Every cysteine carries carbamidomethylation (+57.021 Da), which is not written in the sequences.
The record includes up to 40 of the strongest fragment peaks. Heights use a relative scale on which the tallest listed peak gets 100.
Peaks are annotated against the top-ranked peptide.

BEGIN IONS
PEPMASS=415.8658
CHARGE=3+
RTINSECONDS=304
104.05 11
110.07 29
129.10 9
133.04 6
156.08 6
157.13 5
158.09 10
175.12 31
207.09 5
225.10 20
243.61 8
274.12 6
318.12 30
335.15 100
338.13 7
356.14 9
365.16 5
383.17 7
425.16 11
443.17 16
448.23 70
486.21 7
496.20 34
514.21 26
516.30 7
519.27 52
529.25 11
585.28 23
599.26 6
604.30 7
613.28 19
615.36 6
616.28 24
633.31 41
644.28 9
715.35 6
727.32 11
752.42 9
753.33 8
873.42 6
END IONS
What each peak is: 175.12 = y1 | 335.15 = y2 | 448.23 = y3 | 519.27 = y4 | 633.31 = y5 | 356.14 = b3 | 443.17 = b4 | 514.21 = b5 | 613.28 = b6 | 727.32 = b7 | 158.09 = y1-17 | 318.12 = y2-17 | 616.28 = y5-17 | 715.35 = y6-17 | 873.42 = y8-17 | 338.13 = b3-18 | 425.16 = b4-18 | 496.20 = b5-18 | 486.21 = a5 | 585.28 = a6 | 207.09 = int SH-18 | 225.10 = int SH | 274.12 = int LC | 383.17 = int SHSA | 104.05 = imm(M) | 110.07 = imm(H) | 133.04 = imm(C(cam))
First choice: MSHSAVNALCR
Chance of being right: 0.99
PTMs: only the fixed ones
Chemical formula: C49H84N18O16S2
Calculated monoisotopic mass: 1244.5754 Da
Matched intensity: 86%
Bonds covered: 8 of 10
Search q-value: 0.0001

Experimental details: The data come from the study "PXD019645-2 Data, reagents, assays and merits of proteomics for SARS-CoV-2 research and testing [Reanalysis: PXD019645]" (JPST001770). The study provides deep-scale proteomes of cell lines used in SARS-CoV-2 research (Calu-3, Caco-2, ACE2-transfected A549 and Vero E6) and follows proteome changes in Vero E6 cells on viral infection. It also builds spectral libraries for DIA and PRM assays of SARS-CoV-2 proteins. The digestion used trypsin. Instrument used: Orbitrap Fusion Lumos.